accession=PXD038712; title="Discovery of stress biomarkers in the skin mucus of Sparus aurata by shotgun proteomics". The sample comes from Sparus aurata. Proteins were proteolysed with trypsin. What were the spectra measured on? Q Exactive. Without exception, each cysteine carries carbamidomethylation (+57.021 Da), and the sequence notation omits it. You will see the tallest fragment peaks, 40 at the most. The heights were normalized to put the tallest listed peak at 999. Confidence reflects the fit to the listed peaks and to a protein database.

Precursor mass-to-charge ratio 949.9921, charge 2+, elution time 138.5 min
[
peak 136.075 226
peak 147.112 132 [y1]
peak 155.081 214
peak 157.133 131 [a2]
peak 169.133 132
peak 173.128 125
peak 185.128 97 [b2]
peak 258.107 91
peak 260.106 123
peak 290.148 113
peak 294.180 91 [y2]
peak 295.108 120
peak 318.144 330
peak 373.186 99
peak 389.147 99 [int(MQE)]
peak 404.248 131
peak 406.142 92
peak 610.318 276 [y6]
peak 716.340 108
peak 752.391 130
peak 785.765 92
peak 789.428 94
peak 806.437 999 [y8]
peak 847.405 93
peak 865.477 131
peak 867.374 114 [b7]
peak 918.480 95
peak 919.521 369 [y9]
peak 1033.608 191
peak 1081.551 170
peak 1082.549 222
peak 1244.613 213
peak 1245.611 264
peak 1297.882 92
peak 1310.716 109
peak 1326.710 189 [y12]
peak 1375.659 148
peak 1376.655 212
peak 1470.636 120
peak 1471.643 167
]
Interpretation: LAMQEFM(+15.99)ILPVGASTFK
Match probability: 75%
Also possible: LAM(+15.99)QEFMILPVGASTFK - 20%
Protein match: phosphopyruvate hydratase (eno1b, A0A671XLB5); Protein's organism: Sparus aurata; Neutral mass: 1897.970 Da